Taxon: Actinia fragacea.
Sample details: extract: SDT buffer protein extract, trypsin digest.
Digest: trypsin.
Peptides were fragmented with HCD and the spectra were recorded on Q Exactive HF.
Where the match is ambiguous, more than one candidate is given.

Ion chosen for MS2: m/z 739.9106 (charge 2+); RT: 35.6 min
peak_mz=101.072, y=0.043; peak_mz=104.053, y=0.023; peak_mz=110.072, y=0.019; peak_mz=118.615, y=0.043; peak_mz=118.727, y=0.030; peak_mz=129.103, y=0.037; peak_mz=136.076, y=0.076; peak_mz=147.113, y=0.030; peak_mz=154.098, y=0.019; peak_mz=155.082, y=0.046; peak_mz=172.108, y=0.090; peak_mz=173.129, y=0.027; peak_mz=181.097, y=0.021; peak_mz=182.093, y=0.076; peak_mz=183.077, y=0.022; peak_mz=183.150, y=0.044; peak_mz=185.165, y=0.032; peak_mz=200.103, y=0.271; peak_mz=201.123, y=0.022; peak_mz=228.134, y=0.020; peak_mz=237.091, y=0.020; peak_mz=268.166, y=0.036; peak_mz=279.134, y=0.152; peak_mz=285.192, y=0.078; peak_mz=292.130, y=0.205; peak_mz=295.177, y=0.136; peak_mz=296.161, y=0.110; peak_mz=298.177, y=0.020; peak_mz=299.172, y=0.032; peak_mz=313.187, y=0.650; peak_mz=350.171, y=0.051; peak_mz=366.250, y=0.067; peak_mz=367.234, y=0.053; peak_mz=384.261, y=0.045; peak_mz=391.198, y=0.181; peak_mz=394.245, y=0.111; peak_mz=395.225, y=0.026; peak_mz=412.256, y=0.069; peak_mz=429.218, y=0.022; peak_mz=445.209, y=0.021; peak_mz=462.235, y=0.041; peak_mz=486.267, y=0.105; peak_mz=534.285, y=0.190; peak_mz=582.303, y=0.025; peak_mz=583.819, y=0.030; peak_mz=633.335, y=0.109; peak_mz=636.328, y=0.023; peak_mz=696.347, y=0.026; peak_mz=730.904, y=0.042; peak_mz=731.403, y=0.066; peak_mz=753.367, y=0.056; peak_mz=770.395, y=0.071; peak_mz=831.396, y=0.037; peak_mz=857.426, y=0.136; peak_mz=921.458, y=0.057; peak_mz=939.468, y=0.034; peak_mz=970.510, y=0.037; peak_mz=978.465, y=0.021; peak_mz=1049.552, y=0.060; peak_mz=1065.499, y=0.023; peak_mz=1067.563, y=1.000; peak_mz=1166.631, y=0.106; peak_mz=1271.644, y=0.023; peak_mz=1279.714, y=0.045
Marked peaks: y1 +K = 147.113; y6 = 486.267; y7 +F = 633.335; y8 +H = 770.395; y9 +S = 857.426; y9^2 = 429.218; y10 +I = 970.510; y11 +P = 1067.563; y11^2 = 534.285; y12 +V = 1166.631; y12^2 = 583.819; y13 +L = 1279.714; b2 +QA = 200.103; b3 +L = 313.187; b4 +V = 412.256; y1-18 = 129.103; y2-17 = 201.123; y3-17 = 298.177; y8-17 = 753.367; y11-18 = 1049.552; b2-18 = 182.093; b2-17 = 183.077; b3-18 = 295.177; b3-17 = 296.161; b4-18 = 394.245; b4-17 = 395.225; a1 = 101.072; a2 = 172.108; a3 = 285.192; a4 = 384.261; parent-18^2 = 730.904; parent-17^2 = 731.403; GP internal = 155.082; PISHF internal = 582.303; imm. H = 110.072
Possible identities: {"QALVPISHFGGGPAK": "99%"}
Modified residues: none | Calculated mass: 1477.8041 Da | Error: +1.7 ppm | Cleavages seen: 9 of 14 | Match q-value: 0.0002